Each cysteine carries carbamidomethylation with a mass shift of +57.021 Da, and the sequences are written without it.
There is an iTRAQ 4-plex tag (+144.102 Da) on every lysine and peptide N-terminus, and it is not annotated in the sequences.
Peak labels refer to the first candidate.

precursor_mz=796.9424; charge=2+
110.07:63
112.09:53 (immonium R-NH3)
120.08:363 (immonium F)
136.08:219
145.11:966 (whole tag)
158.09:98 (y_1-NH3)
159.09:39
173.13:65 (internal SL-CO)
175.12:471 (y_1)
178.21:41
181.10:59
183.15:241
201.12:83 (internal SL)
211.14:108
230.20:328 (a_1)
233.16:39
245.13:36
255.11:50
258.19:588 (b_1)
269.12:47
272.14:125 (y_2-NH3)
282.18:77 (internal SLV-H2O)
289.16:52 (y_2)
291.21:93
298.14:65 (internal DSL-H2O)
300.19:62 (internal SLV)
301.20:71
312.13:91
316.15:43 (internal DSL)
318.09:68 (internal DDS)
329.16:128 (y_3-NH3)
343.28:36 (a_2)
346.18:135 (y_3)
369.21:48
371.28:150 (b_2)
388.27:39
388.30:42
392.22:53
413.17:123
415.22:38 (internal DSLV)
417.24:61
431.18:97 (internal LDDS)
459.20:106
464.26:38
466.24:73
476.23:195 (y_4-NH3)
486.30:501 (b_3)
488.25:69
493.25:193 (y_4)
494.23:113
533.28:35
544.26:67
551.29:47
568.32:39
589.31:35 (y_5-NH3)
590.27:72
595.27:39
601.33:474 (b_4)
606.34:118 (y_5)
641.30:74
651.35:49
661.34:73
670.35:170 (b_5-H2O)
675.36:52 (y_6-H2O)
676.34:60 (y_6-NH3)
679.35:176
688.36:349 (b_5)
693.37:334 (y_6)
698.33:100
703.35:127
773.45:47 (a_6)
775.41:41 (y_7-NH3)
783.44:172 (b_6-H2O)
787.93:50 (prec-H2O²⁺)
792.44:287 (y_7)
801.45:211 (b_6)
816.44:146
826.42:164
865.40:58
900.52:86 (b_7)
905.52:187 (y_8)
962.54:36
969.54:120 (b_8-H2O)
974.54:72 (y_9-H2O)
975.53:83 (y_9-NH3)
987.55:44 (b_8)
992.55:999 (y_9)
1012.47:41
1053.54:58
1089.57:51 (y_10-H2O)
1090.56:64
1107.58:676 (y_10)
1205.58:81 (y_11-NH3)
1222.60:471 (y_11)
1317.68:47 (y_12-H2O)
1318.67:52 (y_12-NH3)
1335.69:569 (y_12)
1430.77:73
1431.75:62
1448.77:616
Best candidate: LLDDSLVSLFGNR, 99%
Molecular formula: C68[13C]3H117N18[15N]O22; Error: +0.7 ppm; Intensity explained: 72%; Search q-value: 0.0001; Taxon: Mus musculus; Order not fixed by the main ion series: none

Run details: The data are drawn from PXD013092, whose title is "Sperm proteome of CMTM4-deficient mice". Sample source (organism): Mus musculus. Proteolytic enzyme: trypsin. The mass spectrometer was Q Exactive.